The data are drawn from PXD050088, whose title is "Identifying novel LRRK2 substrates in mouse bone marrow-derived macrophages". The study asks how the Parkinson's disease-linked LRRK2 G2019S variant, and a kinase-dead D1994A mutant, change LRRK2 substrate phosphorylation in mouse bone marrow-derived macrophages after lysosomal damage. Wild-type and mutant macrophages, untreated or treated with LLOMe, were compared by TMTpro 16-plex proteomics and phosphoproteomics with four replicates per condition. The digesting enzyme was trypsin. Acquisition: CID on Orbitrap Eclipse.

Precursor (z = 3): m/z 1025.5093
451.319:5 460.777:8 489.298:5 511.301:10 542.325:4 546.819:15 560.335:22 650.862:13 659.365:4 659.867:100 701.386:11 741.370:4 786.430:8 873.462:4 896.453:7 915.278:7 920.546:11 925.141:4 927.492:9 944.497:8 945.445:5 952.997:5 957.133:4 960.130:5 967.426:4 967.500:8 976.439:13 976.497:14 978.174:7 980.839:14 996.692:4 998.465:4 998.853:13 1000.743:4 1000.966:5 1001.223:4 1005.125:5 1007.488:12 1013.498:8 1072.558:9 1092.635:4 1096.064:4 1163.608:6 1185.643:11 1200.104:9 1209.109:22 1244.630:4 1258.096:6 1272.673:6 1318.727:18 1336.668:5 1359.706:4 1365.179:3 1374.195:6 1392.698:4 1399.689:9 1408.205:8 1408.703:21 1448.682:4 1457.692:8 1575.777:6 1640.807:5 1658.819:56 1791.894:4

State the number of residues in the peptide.
Its length is 23 residues.

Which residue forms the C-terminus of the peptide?
K, lysine.

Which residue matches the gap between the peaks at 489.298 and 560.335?
The residue mass of alanine (A) is 71.037, which matches the gap of 71.037.

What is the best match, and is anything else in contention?
(+304.21)-PSAPESAQLSSSET(+79.97)PEATPRESK(+304.21)
Assignment confidence: 98%

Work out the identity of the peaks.
451.319 -> y1; 920.546 -> y5; 460.777 -> y5++; 511.301 -> y6++; 1092.635 -> y7; 546.819 -> y7++; 1318.727 -> y9; 659.867 -> y9++; 945.445 -> y14++; 1258.096 -> y20++; 489.298 -> b2; 560.335 -> b3; 786.430 -> b5; 873.462 -> b6; 944.497 -> b7; 1072.558 -> b8; 1185.643 -> b9; 1272.673 -> b10; 1359.706 -> b11; 1575.777 -> b13; 650.862 -> y9-H2O++; 701.386 -> y10-H3PO4++; 741.370 -> y10-H2O++; 1791.894 -> y14-H3PO4; 896.453 -> y14-H3PO4++; 952.997 -> y15-H3PO4++; 1096.064 -> y18-H3PO4++; 1209.109 -> y20-H3PO4++; 1244.630 -> y21-H3PO4++; 542.325 -> b3-H2O; 1658.819 -> b14-H3PO4

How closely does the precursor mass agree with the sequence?
Expected m/z 1025.5107; deviation -1.3 ppm.

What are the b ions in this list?
b2, b3, b5, b6, b7, b8, b9, b10, b11 and b13.